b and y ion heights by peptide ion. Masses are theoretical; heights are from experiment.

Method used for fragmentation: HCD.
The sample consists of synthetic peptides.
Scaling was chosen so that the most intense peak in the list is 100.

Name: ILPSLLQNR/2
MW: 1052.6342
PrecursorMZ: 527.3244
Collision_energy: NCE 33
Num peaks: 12
175.1190 12 y1
227.1754 13 b2
289.1619 4 y2
411.2602 3 b4
414.2403 65 y7++
417.2205 14 y3
470.7823 2 y8++
530.3045 23 y4
643.3886 29 y5
730.4206 59 y6
827.4734 100 y7
940.5574 3 y8

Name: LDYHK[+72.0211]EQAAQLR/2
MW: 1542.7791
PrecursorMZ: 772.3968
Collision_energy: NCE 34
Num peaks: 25
175.1190 20 y1
229.1183 7 b2
288.2030 8 y2
392.1816 1 b3
408.2221 1 y7++
416.2616 9 y3
487.2987 16 y4
529.2405 15 b4
529.2511 15 b8++
558.3358 20 y5
576.8096 50 y9++
658.3413 28 y10++
686.3944 28 y6
715.8548 7 y11++
729.3566 13 b5
815.4370 75 y7
858.3992 7 b6
986.4578 4 b7
1015.5531 100 y8
1057.4949 4 b8
1128.5320 2 b9
1152.6119 18 y9
1256.5906 2 b10
1315.6753 4 y10
1430.7023 2 y11

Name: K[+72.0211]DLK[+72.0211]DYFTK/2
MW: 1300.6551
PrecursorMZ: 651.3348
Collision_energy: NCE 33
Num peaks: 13
147.1128 46 y1
248.1605 53 y2
316.1503 100 b2
395.2289 39 y3
429.2344 62 b3
493.7633 4 y7++
558.2922 39 y4
629.3505 11 b4
673.3192 57 y5
744.3774 14 b5
873.4352 69 y6
986.5193 79 y7
1101.5463 77 y8

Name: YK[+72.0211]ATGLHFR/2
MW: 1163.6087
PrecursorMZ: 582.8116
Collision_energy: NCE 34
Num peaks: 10
175.1190 50 y1
322.1874 22 y2
364.1867 26 b2
435.2238 5 b3
459.2463 7 y3
501.2800 9 y8++
629.3518 14 y5
730.3995 42 y6
801.4366 100 y7
1001.5527 13 y8

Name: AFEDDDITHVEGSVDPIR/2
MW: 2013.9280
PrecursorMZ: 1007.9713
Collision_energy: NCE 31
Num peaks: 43
175.1190 18 y1
219.1128 8 b2
288.2030 1 y2
348.1554 4 b3
385.2558 100 y3
463.1823 2 b4
486.2614 1 y9++
500.2827 5 y4
554.7909 6 y10++
572.2513 1 b10++
578.2093 1 b5
599.3511 2 y5
605.3148 7 y11++
661.8568 3 y12++
686.3832 4 y6
693.2362 9 b6
719.3702 5 y13++
743.4046 18 y7
758.3336 1 b14++
776.8837 6 y14++
806.3203 3 b7
815.8470 1 b15++
834.3972 4 y15++
872.4472 24 y8
898.9185 6 y16++
907.3680 4 b8
971.5156 19 y9
1044.4269 7 b9
1108.5746 21 y10
1143.4952 9 b10
1209.6222 21 y11
1272.5378 7 b11
1322.7063 4 y12
1329.5593 1 b12
1416.5914 1 b13
1437.7333 2 y13
1515.6598 2 b14
1552.7601 1 y14
1630.6868 22 b15
1667.7871 1 y15
1796.8297 1 y16
1840.8236 1 b17
1943.8981 1 y17

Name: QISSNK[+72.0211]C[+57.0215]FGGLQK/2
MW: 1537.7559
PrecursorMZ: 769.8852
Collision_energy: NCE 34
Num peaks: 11
147.1128 50 y1
242.1499 44 b2
275.1714 35 y2
329.1819 15 b3
388.2554 19 y3
445.2769 39 y4
502.2984 95 y5
649.3668 69 y6
730.3730 4 b6
1210.5885 100 y10
1410.7046 18 y12

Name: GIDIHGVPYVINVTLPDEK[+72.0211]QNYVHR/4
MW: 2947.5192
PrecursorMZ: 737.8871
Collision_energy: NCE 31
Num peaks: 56
171.1128 2 b2
175.1190 20 y1
230.1224 1 y5+++
286.1397 3 b3
297.1557 22 b6++
312.1779 25 y2
344.6799 1 y5++
395.2163 5 b8++
399.2238 1 b4
411.2463 19 y3
453.2213 1 y10+++
476.7480 8 b9++
490.9160 1 y11+++
508.7672 3 y7++
526.2822 12 b10++
536.2827 6 b5
573.2885 6 y8++
574.3096 7 y4
582.8242 3 b11++
593.3042 8 b6
630.8020 3 y9++
633.3304 1 y15+++
639.8457 2 b12++
679.3284 100 y10++
688.3525 9 y5
689.3799 7 b13++
692.3726 45 b7
711.7124 1 b19+++
735.8704 22 y11++
739.9037 1 b14++
786.3943 19 y12++
789.4254 2 b8
816.4111 10 y6
835.9285 9 y13++
888.4695 1 y22+++
892.9500 6 y14++
902.4856 1 b17++
949.4919 2 y15++
952.4887 30 b9
967.0069 1 b18++
1016.5272 7 y7
1051.5571 40 b10
1129.0842 1 y18++
1131.0942 1 b20++
1145.5698 6 y8
1164.6411 6 b11
1178.6184 1 y19++
1260.5967 6 y9
1269.6473 1 b22++
1278.6841 3 b12
1357.6495 44 y10
1470.7335 3 y11
1478.8002 1 b14
1571.7812 2 y12
1591.8843 1 b15
1784.8926 1 y14

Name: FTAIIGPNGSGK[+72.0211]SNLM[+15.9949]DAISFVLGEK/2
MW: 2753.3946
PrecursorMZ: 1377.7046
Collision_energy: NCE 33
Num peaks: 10
147.1128 32 y1
320.1605 86 b3
333.1768 100 y3
433.2445 48 b4
446.2609 96 y4
545.3293 42 y5
779.4298 57 y7
963.5510 30 y9
1076.5332 30 y20++
1225.6133 25 y11

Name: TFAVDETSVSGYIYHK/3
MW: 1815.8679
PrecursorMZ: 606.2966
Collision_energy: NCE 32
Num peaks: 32
147.1128 17 y1
249.1234 100 b2
280.6632 1 y4++
284.1717 41 y2
320.1605 41 b3
362.1949 3 y5++
390.7056 3 y6++
419.2289 7 b4
434.2216 15 y7++
447.2350 37 y3
483.7558 2 y8++
527.2719 3 y9++
534.2559 4 b5
560.3191 18 y4
577.7957 5 y10++
642.3170 3 y11++
663.2985 3 b6
699.8304 11 y12++
723.3824 12 y5
749.3646 10 y13++
780.4039 40 y6
784.8832 13 y14++
851.3781 1 b8
858.4174 1 y15++
867.4359 93 y7
966.5043 32 y8
1053.5364 35 y9
1154.5841 16 y10
1283.6266 6 y11
1370.6475 1 b13
1398.6536 8 y12
1497.7220 1 y13

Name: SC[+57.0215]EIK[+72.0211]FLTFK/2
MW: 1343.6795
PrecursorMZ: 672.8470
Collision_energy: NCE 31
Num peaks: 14
147.1128 59 y1
294.1812 42 y2
345.6600 1 b5++
395.2289 83 y3
475.7362 2 b7++
484.7944 4 y7++
490.1966 1 b4
508.3130 43 y4
629.3311 1 y9++
655.3813 100 y5
855.4974 90 y6
968.5815 55 y7
1097.6241 76 y8
1257.6548 1 y9

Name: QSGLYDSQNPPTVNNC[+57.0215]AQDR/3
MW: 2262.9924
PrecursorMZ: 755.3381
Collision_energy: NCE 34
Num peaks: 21
175.1190 23 y1
216.0979 10 b2
273.1194 6 b3
290.1459 3 y2
386.2034 8 b4
418.2045 7 y3
489.2416 9 y4
549.2667 4 b5
587.7671 14 y10++
636.2935 100 y11++
649.2722 10 y5
664.2937 8 b6
763.3152 13 y6
877.3581 38 y7
879.3843 10 b8
976.4265 23 y8
993.4272 7 b9
1077.4742 20 y9
1174.5270 56 y10
1271.5797 33 y11
1385.6227 3 y12